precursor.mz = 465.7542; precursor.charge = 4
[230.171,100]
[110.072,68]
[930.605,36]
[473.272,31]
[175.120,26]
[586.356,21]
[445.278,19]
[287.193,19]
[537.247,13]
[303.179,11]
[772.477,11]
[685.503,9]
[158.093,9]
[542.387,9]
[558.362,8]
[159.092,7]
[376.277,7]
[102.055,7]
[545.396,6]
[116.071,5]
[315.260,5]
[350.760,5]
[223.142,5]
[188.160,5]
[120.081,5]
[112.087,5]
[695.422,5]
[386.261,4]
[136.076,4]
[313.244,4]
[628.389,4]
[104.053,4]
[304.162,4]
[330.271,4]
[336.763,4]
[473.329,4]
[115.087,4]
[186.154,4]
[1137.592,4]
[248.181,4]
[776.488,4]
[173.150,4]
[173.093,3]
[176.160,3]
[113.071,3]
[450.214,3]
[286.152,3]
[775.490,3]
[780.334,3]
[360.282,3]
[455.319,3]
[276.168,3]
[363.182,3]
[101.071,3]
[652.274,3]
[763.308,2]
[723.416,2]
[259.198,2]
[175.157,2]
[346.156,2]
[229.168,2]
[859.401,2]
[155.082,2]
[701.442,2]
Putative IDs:
  (+229.16)-GWLHK(+229.16)QDSSGMR (99%)
Modified residues: a TMT 6/10/11-plex tag on the N-terminus and a TMT 6/10/11-plex tag on K5
Theoretical neutral mass: 1858.9878 Da
Mass error: -0.0 ppm
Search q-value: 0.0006
Source protein: Pleckstrin homology domain-containing family A member 7 (PLEKHA7, Q6IQ23)
Measured neutral mass: 1858.988 Da
Order not shown by the fragments: G10-M11
Peak identities:
101.071 → Imm-Q
104.053 → Imm-M
110.072 → Imm-H
112.087 → Imm-R-17
158.093 → y1-17
159.092 → Imm-W
175.120 → y1
230.171 → intact tag
259.198 → a1
287.193 → b1
346.156 → y3-17
363.182 → y3
445.278 → a2
450.214 → y4
473.272 → b2
537.247 → y5
558.362 → a3
586.356 → b3
652.274 → y6
695.422 → a4
723.416 → b4
763.308 → y7-17
780.334 → y7
1137.592 → y8

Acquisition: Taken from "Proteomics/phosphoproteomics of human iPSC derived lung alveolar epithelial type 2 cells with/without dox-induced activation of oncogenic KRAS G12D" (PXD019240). The analysed material came from Homo sapiens. The sample: strain: iPSC line with NKX2-1 GFP and SFTPC tdTomato reporters; material: iPSC-derived alveolar epithelial type 2 cells; genotype: doxycycline-inducible KRAS G12D in AAVS1; extract: whole proteome; tmt mix: doxycycline vs vehicle. Peptides were generated by digestion with trypsin. Instrument of acquisition: Q Exactive HF-X. These are deconvoluted peaks, so an ion of higher charge, the precursor included, can appear at its 1+ m/z.